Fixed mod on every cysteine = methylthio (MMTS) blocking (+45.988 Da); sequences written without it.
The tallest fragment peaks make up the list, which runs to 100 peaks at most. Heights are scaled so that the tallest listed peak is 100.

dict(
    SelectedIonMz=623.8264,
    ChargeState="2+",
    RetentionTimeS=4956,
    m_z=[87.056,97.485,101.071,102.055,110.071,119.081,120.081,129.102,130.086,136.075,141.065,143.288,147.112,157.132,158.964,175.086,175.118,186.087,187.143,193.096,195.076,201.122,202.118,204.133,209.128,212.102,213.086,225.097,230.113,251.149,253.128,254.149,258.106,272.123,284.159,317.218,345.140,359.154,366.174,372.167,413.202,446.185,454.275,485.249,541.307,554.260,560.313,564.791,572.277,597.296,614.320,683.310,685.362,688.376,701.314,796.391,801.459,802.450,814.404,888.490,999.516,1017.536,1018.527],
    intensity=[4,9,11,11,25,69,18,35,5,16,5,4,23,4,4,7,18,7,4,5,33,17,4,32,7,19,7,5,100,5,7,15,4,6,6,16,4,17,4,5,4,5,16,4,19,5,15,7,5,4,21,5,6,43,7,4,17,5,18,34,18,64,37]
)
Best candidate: TQESIFSHIGK
Certainty: 99%
Mods: none | Calculated mass: 1245.6354 Da | Explained intensity: 61% | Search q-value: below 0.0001 | Protein's organism: Saccharomyces cerevisiae | Neutral mass: 1245.638 Da | Order not shown by the fragments: T1-Q2
Matched peaks:
* 147.112 = y1
* 204.133 = y2
* 317.218 = y3
* 454.275 = y4
* 541.307 = y5
* 688.376 = y6
* 801.459 = y7
* 888.490 = y8
* 1017.536 = y9
* 230.113 = b2
* 359.154 = b3
* 446.185 = b4
* 129.102 = y1-H2O
* 130.086 = y1-NH3
* 999.516 = y9-H2O
* 564.791 = y10-NH3++
* 212.102 = b2-H2O
* 213.086 = b2-NH3
* 202.118 = a2
* 201.122 = int. SI
* 225.097 = int. SH
* 251.149 = int. HI
* 258.106 = int. QE
* 345.140 = int. QES
* 372.167 = int. FSH
* 485.249 = int. IFSH
* 101.071 = Q immonium
* 102.055 = E immonium
* 110.071 = H immonium
* 120.081 = F immonium

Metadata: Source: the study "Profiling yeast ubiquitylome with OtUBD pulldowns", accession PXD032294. Species: Saccharomyces cerevisiae. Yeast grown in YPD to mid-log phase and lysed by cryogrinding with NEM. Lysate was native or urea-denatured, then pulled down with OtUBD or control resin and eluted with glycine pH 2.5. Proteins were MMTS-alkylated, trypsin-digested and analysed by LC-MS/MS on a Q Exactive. The sample: material: whole cell lysate, affinity pulldown eluate; medium: YPD; time: mid-exponential phase. The proteins were cleaved with trypsin. The mass spectrometer used for acquisition was Q Exactive.